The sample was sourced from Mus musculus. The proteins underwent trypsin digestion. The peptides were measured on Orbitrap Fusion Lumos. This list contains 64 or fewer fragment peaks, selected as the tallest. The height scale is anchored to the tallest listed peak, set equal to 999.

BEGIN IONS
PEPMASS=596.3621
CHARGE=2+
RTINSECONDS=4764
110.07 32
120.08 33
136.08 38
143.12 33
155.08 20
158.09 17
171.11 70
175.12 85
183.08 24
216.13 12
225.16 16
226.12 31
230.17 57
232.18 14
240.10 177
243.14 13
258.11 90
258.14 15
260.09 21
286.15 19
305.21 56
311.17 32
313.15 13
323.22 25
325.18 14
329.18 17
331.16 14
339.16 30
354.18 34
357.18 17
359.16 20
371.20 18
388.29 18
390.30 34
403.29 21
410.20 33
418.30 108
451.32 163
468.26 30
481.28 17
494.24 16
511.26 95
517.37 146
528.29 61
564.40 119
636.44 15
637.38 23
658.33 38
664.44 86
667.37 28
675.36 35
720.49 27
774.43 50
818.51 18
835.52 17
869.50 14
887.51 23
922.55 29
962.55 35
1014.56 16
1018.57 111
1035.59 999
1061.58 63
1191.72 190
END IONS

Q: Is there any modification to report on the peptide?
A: Yes, report a TMTpro tag on the N-terminus.

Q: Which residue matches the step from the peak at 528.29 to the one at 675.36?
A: Observed difference: 147.07. Matching residue: phenylalanine (F). Residue mass: 147.07.

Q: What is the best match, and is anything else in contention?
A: (+304.21)-LVFPGAQR
Match probability: 98%

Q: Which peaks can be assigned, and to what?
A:
175.12	y1
528.29	y5
675.36	y6
774.43	y7
418.30	b1
517.37	b2
664.44	b3
818.51	b5
158.09	y1-NH3
286.15	y2-NH3
511.26	y5-NH3
658.33	y6-NH3
390.30	a1
636.44	a3
1191.72	precursor
226.12	internal PGA
354.18	internal PGAQ
120.08	immonium F
305.21	whole tag